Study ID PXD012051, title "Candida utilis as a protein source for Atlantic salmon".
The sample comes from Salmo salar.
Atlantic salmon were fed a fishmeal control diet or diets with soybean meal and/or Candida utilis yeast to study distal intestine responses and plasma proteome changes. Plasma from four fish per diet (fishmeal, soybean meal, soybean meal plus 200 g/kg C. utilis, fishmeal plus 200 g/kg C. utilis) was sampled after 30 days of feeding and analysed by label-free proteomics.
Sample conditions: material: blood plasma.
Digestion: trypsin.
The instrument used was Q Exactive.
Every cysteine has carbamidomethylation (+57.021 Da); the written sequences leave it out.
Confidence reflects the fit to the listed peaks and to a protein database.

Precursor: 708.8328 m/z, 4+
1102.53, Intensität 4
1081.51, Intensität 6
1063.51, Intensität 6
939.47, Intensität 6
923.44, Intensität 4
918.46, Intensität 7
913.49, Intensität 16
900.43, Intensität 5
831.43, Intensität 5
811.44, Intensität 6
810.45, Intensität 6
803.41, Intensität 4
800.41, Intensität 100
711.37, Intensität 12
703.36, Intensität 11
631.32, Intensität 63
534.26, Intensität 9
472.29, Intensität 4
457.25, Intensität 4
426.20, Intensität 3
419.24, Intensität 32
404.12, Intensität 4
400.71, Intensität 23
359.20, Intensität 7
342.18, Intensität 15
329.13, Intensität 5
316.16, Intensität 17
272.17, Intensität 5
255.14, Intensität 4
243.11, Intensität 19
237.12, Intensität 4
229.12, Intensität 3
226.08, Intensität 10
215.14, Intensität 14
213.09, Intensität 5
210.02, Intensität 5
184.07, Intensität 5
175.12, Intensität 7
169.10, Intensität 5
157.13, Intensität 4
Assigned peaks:
175.12  y1
226.08  b2-NH3
243.11  b2
255.14  y2-NH3
272.17  y2
316.16  y5++
342.18  b3
419.24  y3
534.26  y4
631.32  y5
831.43  y7
Likeliest peptide: NQVNMDIDDTHLTFEIDSIPDFPR
Estimated probability: 90%
Also possible: -
PTMs: none
Formula: C123H186N32O43S
Share of listed intensity explained: 39%
From protein: Sex hormone-binding globulin (shbg, A0A1S3N6W1)
Position in protein: 313-336
Observed mass: 2831.302 Da